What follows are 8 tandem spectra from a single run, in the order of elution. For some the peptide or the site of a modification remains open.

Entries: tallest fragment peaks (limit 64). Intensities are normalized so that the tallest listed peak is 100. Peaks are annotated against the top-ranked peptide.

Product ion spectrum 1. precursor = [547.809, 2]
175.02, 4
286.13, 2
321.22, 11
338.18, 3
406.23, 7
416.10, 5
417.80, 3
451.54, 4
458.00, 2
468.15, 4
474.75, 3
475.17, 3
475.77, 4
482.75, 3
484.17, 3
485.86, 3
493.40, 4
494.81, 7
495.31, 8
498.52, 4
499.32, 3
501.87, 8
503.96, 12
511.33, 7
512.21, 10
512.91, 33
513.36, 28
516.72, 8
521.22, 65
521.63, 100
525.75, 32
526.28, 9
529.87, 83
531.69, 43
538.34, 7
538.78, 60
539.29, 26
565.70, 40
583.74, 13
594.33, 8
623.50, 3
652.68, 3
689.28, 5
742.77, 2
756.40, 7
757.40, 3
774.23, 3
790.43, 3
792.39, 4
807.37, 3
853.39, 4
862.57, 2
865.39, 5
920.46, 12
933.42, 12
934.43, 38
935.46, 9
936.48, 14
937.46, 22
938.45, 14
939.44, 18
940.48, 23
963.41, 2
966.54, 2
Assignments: y1 175.02, y7 689.28, b1 406.23, b2 493.40, b3 594.33, b5 792.39, b7 920.46, y3-NH3 286.13, y5-NH3 484.17, b2-H2O 475.17, parent-H2O^2 538.78
Top candidate: (tmtpro)-TSTPTGAR
Match confidence: 0.60
Alternatives: nothing close

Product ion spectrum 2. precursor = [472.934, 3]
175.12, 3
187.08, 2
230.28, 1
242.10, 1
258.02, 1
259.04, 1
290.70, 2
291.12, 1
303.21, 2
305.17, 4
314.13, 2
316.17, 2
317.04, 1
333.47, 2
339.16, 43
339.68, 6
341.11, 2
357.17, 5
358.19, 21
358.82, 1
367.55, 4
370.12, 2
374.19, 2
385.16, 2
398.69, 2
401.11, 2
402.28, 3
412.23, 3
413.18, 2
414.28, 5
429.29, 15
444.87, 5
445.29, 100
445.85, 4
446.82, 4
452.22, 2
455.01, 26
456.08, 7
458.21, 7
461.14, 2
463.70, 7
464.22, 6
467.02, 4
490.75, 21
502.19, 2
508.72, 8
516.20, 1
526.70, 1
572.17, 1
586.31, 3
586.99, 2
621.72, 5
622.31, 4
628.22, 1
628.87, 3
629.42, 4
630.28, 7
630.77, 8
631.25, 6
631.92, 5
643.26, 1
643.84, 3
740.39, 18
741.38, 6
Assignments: y1 175.12, y4 414.28, y8 740.39, b3^2 339.16, y8 isotope 741.38
Top candidate: (tmtpro)-RTDGPATPAAR
Match confidence: 0.70
Alternatives: nothing close

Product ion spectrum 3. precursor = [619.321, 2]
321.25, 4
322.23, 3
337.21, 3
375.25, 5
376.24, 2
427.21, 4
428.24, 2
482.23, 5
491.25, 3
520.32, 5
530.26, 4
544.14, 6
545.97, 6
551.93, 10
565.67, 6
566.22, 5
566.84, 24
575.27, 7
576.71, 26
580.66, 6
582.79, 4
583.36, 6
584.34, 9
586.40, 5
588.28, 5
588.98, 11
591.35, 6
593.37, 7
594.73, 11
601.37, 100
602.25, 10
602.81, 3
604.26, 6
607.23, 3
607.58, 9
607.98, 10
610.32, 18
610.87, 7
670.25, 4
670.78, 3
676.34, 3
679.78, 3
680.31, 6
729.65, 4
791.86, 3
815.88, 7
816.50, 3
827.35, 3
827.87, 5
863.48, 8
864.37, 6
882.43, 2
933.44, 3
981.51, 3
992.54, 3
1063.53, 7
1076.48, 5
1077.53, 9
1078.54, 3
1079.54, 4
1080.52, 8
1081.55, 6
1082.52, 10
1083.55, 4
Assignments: y3 375.25, y5 575.27, b6 863.48, b7 992.54, b8 1063.53, parent-H2O^2 610.32, b6 isotope 864.37
Top candidate: (tmtpro)-AAESAEEAR
Match confidence: 0.40
Alternatives: (tmtpro)-AADTAEEAR (0.10); (tmtpro)-AEASEAEAR (0.10)
The evidence is split between these peptides.

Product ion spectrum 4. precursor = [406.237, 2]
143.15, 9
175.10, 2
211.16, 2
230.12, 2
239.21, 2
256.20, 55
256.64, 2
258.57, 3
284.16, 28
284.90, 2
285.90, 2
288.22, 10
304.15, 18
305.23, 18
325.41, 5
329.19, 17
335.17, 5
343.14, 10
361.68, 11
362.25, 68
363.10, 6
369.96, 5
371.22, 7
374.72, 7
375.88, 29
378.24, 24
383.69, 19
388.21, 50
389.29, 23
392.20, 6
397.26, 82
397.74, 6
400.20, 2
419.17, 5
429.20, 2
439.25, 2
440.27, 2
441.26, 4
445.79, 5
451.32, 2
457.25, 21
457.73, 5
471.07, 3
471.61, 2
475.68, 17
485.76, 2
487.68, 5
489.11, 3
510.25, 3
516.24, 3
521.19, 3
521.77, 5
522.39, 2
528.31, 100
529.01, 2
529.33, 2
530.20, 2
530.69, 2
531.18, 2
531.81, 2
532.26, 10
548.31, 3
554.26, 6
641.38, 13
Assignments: no assignments
Top candidate: unknown

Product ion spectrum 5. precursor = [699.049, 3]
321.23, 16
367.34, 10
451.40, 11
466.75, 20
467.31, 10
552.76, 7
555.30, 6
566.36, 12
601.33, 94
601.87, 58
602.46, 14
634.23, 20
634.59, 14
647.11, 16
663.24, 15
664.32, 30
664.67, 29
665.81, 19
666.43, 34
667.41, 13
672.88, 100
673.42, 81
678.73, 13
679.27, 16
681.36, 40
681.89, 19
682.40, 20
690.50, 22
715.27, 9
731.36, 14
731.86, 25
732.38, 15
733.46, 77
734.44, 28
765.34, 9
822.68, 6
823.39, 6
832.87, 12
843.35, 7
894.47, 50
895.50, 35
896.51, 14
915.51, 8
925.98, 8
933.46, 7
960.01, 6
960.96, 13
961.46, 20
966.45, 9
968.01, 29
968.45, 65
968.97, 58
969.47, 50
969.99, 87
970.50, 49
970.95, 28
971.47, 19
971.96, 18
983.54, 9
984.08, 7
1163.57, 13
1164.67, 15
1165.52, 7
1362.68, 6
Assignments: no assignments
Top candidate: unknown

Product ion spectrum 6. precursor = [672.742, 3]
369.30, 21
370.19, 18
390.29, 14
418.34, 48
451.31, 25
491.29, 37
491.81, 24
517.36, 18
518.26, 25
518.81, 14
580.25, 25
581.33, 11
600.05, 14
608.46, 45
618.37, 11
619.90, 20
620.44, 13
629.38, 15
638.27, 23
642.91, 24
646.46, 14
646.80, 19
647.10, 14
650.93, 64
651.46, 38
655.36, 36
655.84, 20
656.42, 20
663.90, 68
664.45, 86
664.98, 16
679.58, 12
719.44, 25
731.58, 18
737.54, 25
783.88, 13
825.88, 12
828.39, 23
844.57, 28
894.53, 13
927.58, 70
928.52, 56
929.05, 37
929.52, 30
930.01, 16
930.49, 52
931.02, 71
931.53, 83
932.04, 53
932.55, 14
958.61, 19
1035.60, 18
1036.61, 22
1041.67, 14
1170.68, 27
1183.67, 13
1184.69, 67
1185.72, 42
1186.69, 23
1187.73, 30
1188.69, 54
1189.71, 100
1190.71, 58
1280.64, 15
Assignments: y1 451.31, y2 580.25, y3 679.58, y6 1035.60, y6^2 518.26, b1 737.54, b1^2 369.30, b3^2 491.29, b5^2 619.90, b8^2 783.88, y2 isotope 581.33
Top candidate: (tmtpro)-K(tmtpro)PFPC(cam)VVEK(tmtpro)
Match confidence: 0.75
Alternatives: nothing close

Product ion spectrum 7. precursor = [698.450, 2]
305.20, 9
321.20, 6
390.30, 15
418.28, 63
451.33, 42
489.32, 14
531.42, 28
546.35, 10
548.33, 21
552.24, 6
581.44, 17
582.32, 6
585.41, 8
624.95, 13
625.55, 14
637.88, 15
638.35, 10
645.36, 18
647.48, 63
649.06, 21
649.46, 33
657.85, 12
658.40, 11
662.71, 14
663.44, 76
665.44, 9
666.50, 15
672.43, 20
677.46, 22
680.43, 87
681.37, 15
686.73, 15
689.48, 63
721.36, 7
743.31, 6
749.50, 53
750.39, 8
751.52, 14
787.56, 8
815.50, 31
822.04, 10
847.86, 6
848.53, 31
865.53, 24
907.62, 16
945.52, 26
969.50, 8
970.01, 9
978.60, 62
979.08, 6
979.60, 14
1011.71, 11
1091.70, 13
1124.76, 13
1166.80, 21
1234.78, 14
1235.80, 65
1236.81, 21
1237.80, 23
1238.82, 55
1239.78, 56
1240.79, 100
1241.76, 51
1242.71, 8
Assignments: y5 581.44, y7 751.52, y9 907.62, y10 978.60, b1 418.28, b2 489.32, b3 546.35, b4 645.36, b6 815.50, b8 1011.71, b9 1124.76, y6-NH3 677.46, a1 390.30, a6 787.56, parent-H2O^2 689.48, y5 isotope 582.32
Top candidate: (tmtpro)-LAGVGLPVLPR
Match confidence: 0.65
Alternatives: nothing close

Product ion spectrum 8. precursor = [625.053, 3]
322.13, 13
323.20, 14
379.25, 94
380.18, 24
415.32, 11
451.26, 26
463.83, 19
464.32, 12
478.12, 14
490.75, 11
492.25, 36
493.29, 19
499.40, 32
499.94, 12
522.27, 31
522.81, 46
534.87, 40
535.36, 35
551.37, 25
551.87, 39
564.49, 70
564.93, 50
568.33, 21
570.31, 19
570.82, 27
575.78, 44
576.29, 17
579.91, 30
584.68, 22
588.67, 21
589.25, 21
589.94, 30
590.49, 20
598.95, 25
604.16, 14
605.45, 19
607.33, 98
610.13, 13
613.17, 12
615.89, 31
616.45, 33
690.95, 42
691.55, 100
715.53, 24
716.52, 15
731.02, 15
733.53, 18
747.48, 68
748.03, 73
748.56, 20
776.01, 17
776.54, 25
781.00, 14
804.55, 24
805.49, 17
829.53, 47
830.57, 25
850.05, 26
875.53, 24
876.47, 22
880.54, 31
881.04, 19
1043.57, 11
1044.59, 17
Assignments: no assignments
Top candidate: unidentified

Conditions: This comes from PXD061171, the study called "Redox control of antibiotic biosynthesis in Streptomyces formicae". Derived from Streptomyces formicae. Sample conditions: material: whole-cell biomass; medium: SFM agar; time: 5 days growth. Protein cleavage by trypsin. Tandem mass spectra were obtained on Orbitrap Eclipse by means of CID fragmentation. Fragment tolerance: 0.5 m/z.